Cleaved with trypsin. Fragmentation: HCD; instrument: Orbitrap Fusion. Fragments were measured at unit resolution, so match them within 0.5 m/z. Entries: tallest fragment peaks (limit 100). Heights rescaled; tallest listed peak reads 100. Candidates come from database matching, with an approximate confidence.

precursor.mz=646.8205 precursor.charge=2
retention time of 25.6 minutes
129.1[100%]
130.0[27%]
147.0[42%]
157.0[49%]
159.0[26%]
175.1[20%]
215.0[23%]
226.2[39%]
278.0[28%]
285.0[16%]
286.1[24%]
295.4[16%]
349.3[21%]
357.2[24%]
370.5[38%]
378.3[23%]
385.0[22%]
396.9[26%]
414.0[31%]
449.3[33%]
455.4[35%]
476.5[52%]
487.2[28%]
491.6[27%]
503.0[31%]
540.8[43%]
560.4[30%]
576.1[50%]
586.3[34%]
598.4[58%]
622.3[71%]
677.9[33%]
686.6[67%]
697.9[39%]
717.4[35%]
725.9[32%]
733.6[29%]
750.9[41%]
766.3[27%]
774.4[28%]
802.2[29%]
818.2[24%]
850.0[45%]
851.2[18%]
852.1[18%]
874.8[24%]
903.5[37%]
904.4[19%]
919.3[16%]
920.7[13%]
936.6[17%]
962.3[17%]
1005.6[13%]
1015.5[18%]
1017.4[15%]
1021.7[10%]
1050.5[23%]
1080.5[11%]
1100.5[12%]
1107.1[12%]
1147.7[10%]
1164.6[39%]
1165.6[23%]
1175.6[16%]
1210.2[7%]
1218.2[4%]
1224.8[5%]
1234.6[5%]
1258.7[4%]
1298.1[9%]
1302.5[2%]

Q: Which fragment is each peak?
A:
  147.0 y1
  278.0 y2
  349.3 y3
  576.1 y5
  919.3 y8
  1050.5 y9
  1164.6 y10
  503.0 b4
  717.4 b6
  1015.5 b9
  129.1 y1-H2O
  226.2 b2-NH3
  357.2 b3-NH3
  215.0 a2
  1165.6 y10 isotope

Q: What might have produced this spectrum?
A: KNMEVDVQAMK
Match confidence: very strong
Also possible: -